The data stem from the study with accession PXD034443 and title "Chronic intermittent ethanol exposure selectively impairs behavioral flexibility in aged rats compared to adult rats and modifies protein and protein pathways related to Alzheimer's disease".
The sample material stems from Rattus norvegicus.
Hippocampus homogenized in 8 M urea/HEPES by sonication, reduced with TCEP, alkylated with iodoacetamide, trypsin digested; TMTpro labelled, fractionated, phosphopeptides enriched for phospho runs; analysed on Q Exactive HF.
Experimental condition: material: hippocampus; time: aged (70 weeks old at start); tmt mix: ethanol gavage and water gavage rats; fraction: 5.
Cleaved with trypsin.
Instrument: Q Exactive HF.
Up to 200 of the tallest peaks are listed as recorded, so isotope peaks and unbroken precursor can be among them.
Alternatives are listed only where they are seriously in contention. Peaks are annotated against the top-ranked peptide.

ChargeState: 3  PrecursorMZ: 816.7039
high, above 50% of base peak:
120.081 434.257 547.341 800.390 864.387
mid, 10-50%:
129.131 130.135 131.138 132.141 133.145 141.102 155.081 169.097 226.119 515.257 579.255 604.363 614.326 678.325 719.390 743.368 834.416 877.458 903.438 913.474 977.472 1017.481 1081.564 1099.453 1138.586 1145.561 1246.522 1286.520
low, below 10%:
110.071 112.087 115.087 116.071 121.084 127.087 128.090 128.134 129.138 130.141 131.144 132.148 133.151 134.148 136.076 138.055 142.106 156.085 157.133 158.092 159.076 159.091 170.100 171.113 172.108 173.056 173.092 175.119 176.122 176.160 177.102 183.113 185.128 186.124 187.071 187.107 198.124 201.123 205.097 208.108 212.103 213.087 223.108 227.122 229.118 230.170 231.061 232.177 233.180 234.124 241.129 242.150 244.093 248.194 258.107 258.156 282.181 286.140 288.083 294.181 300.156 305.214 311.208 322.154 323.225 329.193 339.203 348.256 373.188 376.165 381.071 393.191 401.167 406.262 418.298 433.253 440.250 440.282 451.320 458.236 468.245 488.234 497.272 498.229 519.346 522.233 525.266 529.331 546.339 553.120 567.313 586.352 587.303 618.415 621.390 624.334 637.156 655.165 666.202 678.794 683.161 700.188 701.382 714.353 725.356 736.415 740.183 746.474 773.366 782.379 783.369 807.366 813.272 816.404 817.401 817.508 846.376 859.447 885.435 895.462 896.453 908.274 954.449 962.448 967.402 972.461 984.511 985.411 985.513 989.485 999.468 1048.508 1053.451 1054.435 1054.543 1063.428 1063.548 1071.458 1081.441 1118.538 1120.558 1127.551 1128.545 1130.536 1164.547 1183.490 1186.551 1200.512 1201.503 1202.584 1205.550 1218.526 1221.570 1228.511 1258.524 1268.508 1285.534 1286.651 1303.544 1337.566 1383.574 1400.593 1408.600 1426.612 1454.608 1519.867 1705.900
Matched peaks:
175.119,y1 +R
322.154,y2 +M[+15.9949]
393.191,y3 +A
522.233,y4 +E
579.255,y5 +G
678.325,y6 +V
807.366,y7 +E
864.387,y8 +G
977.472,y9 +L
1048.508,y10 +A
1145.561,y11 +P
1202.584,y12 +G
434.257,b1 +[+304.2071]-E
547.341,b2 +L
604.363,b3 +G
719.390,b4 +D
834.416,b5 +D
985.411,b6 +C[+47.9847]
1099.453,b7 +N
1246.522,b8 +F
1303.544,b9 +G
1400.593,b10 +P
158.092,y1-NH3
258.156,y2-CH4SO
329.193,y3-CH4SO
376.165,y3-NH3
458.236,y4-CH4SO
515.257,y5-CH4SO
614.326,y6-CH4SO
743.368,y7-CH4SO
800.390,y8-CH4SO
846.376,y8-H2O
913.474,y9-CH4SO
984.511,y10-CH4SO
1081.564,y11-CH4SO
1127.551,y11-H2O
1138.586,y12-CH4SO
529.331,b2-H2O
586.352,b3-H2O
701.382,b4-H2O
967.402,b6-H2O
1081.441,b7-H2O
1228.511,b8-H2O
1285.534,b9-H2O
1286.520,b9-NH3
1383.574,b10-NH3
1454.608,b11-NH3
406.262,a1
519.346,a2
1071.458,a7
1218.526,a8
127.087,int. GP-CO
141.102,int. PA-CO
155.081,int. GP
157.133,int. AL-CO
159.076,int. GE-CO
169.097,int. PA
171.113,int. LG
173.056,int. GD
177.102,int. FG-CO
185.128,int. AL
187.071,int. GE
201.123,int. EV-CO
205.097,int. FG
226.119,int. GPA
229.118,int. EV
231.061,int. DD
242.150,int. ALG
258.107,int. GEA
282.181,int. PAL
286.140,int. LGD
288.083,int. GDD
300.156,int. LGE
339.203,int. GPAL
373.188,int. FGPA
381.071,int. DC[+47.9847]N
401.167,int. LGDD
468.245,int. PALGE
567.313,int. PALGEV
112.087,immonium R-NH3
120.081,immonium F
305.214,cleaved tag
128.134,reporter ion
129.131,reporter ion
129.138,reporter ion
130.135,reporter ion
130.141,reporter ion
131.138,reporter ion
131.144,reporter ion
132.141,reporter ion
132.148,reporter ion
133.145,reporter ion
133.151,reporter ion
134.148,reporter ion
121.084,immonium F iso1
128.090,int. GP-CO iso1
142.106,int. PA-CO iso1
156.085,int. GP iso1
170.100,int. PA iso1
176.122,y1 iso1
227.122,int. GPA iso1
1128.545,y11-H2O iso1
Peptide: [+304.2071]-ELGDDC[+47.9847]NFGPALGEVGEAM[+15.9949]R
P(correct): 0.90
Next best: none close
Modifications: a TMTpro tag on the N-terminus, trioxidation on C6 and oxidation on M19; Chemical formula: C94[13C]7H159N25[15N]2O39S2; Precursor error: -0.3 ppm; Matched intensity: 82%; Bonds covered: 19 of 19; Taxon: Rattus norvegicus; Order not shown by the fragments: none